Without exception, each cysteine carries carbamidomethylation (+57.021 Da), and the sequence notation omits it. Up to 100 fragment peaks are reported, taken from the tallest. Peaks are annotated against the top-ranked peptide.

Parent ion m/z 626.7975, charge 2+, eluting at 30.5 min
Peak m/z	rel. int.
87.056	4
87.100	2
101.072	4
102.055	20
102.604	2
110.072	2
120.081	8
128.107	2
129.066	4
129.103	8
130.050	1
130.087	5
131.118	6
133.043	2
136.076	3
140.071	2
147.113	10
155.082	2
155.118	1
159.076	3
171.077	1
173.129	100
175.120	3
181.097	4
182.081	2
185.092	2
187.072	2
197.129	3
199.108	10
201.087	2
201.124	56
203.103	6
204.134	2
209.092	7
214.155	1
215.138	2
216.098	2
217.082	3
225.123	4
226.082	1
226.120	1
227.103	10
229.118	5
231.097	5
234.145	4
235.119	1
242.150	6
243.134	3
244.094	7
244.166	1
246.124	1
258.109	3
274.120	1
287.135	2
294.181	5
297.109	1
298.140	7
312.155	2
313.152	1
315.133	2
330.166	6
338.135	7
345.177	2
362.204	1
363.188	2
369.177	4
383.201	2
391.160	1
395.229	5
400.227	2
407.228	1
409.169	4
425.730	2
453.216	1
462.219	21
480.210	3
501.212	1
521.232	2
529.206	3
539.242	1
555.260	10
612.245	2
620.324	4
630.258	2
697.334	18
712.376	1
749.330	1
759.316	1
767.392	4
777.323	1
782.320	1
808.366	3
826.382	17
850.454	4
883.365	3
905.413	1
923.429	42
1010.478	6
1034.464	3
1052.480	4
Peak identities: 102.055: imm E, 120.081: imm F, 129.103: y1-H2O, 130.087: y1-NH3, 133.043: imm C(cam), 147.113: y1, 173.129: a2, 199.108: internal EP-CO, 201.087: internal EA, 201.124: b2, 209.092: internal EP-H2O, 215.138: internal LE-CO, 225.123: internal LE-H2O, 227.103: internal EP, 243.134: internal LE, 294.181: y2, 298.140: internal PEA, 312.155: b3-H2O, 330.166: b3, 369.177: internal PEAA, 395.229: y3, 453.216: y8-H2O 2+, 462.219: y8 2+, 529.206: internal PEAAC, 555.260: y4, 630.258: internal PEAACT, 697.334: y6, 808.366: y7-H2O, 826.382: y7, 905.413: y8-H2O, 923.429: y8, 1034.464: y9-H2O, 1052.480: y9
Plausible peptides:
1. SLEPEAACTFK (0.99)
PTMs: only the fixed ones; Elemental formula: C54H85N13O19S; Theoretical neutral mass: 1251.5805 Da; Error: -0.1 ppm; Intensity explained: 70%; Bond coverage: 8 of 10; Stretches of unproven order: S1-L2

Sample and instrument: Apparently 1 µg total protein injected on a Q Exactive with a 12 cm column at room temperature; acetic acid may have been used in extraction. The proteins were cleaved with trypsin. Fragmentation by HCD.